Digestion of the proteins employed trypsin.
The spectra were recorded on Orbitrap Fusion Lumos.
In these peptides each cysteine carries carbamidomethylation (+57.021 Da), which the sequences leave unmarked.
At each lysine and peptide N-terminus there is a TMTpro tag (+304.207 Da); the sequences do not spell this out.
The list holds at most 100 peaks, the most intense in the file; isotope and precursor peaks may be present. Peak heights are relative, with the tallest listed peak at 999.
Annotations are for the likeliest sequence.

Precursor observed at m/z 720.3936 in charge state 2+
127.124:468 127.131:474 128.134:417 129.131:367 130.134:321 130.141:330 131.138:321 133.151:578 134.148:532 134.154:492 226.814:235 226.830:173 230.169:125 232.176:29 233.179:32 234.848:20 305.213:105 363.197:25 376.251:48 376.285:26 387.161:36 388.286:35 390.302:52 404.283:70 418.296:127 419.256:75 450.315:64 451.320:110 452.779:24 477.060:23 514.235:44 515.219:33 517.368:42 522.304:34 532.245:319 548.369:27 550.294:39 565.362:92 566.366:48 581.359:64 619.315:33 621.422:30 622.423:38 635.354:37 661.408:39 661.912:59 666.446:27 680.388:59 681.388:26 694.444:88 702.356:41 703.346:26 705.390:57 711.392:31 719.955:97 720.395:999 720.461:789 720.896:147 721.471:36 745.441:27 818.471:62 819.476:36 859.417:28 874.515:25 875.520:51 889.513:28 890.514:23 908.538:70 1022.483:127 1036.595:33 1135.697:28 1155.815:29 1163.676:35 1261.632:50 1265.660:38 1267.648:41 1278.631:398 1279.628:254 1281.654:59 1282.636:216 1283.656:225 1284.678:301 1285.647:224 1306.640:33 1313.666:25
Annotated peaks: 127.124 = reporter ion; 127.131 = reporter ion; 128.134 = reporter ion; 129.131 = reporter ion; 130.134 = reporter ion; 130.141 = reporter ion; 131.138 = reporter ion; 133.151 = reporter ion; 134.148 = reporter ion; 134.154 = reporter ion; 305.213 = tag ion; 387.161 = y_3-NH3; 390.302 = a_1; 418.296 = b_1; 514.235 = y_4-H2O; 515.219 = y_4-NH3; 532.245 = y_4; 581.359 = b_2; 666.446 = a_3; 694.444 = b_3; 711.392 = precursor-H2O++; 720.395 = precursor++; 720.896 = precursor++ isotope; 859.417 = y_7; 908.538 = b_5; 1022.483 = y_8; 1036.595 = b_6; 1265.660 = b_8
Match: IYLVDQNDR
Assignment confidence: 0.99
Molecular formula: C57[13C]7H103N15[15N]2O20; Precursor error: -1.0 ppm; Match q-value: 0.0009; Neutral mass: 1438.773 Da